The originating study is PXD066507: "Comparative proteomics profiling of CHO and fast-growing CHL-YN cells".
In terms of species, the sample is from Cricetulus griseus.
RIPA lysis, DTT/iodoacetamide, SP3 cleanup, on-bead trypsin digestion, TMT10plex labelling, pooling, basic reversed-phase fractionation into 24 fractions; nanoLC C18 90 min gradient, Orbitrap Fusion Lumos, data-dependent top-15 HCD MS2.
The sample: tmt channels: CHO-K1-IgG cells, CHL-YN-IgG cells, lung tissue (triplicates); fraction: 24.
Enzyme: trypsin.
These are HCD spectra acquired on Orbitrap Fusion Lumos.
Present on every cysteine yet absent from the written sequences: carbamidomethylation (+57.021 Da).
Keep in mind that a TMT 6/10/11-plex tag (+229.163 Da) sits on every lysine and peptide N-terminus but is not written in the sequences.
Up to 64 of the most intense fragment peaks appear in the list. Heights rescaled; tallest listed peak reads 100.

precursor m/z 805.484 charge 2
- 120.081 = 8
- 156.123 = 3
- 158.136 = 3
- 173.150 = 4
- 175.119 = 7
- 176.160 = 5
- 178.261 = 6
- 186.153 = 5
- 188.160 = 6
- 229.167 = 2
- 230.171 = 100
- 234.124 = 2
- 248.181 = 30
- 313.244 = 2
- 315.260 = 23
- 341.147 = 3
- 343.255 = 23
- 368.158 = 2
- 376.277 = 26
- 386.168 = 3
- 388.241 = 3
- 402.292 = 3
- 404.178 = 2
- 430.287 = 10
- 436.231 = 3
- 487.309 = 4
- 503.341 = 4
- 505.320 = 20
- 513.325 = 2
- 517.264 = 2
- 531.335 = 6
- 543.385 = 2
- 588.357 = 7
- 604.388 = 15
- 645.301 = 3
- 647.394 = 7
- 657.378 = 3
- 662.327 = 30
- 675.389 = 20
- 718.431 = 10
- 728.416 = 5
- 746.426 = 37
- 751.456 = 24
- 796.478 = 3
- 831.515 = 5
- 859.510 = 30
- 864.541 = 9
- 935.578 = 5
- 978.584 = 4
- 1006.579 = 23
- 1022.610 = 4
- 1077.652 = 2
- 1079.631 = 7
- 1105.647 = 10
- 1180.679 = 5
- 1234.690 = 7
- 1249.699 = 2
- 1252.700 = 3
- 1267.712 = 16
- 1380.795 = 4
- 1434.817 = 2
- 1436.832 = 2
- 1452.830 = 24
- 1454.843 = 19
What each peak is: {"y1": 376.277, "y2": 505.320, "y3": 604.388, "y4": 751.456, "y5": 864.541, "y6": 935.578, "y7": 1022.610, "y8": 1079.631, "y9": 1180.679, "y10": 1267.712, "b1": 343.255, "b2": 430.287, "b3": 531.335, "b4": 588.357, "b5": 675.389, "b6": 746.426, "b7": 859.510, "b8": 1006.579, "b9": 1105.647, "b10": 1234.690, "y2-18": 487.309, "y10-18": 1249.699, "b3-18": 513.325, "b5-18": 657.378, "b6-18": 728.416, "a1": 315.260, "a2": 402.292, "a3": 503.341, "a5": 647.394, "a6": 718.431, "a7": 831.515, "a8": 978.584, "a9": 1077.652, "precursor-18^2+": 796.478, "imm(F)": 120.081, "tag ion": 230.171}
Suggested sequence: ISTGSAIFVEK
Posterior probability: 99%
Lower-ranked matches: none found
Modified residues: only the fixed ones | Elemental formula: C68[13C]8H126N14[15N]2O21 | Backbone bonds with an ion: 10 of 10 | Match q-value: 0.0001 | Precursor neutral mass: 1608.953 Da | Order not shown by the fragments: none